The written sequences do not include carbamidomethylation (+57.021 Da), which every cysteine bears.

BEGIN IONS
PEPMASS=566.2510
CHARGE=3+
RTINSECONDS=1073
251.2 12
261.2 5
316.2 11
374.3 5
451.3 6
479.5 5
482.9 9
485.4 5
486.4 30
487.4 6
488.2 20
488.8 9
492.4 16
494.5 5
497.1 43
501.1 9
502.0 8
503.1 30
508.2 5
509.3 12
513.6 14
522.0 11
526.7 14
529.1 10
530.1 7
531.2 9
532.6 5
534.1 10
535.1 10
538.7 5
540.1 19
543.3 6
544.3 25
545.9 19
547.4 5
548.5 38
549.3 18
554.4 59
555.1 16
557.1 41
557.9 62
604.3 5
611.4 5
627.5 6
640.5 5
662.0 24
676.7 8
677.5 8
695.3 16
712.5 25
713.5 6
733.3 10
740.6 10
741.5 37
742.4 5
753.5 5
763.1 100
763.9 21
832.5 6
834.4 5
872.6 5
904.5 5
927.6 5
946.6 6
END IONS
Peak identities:
- 763.1: y14²⁺
- 712.5: y13²⁺
- 662.0: y12²⁺
- 695.3: y6
- 451.3: y4
- 547.4: b6
- 611.4: y11²⁺
Peptide call: TATTTASHACPFCSGK
Certainty: 0.98
Next best: none
Elemental formula: C69H109N21O25S2 | Calculated mass: 1695.7345 Da | Precursor mass error: -2.0 ppm | Cleavages seen: 7 of 15 | Source protein: Uncharacterized protein YuiA (yuiA, O32110) | Taxon: Bacillus subtilis | Residues whose order the peaks leave open: T1-A2, S7-C10, P11-F12, C13-K16

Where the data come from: Source organism: Bacillus subtilis subsp. subtilis str. 168. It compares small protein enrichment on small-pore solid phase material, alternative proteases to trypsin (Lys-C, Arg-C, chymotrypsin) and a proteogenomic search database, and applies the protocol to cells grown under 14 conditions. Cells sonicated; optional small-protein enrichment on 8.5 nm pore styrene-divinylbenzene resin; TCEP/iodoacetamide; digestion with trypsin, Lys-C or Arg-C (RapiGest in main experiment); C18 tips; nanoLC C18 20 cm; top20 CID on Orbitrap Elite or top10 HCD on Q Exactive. Peptides were generated by digestion with trypsin. Fragmentation was done with CID. Fragment masses are of low resolution, good to about 0.5 m/z.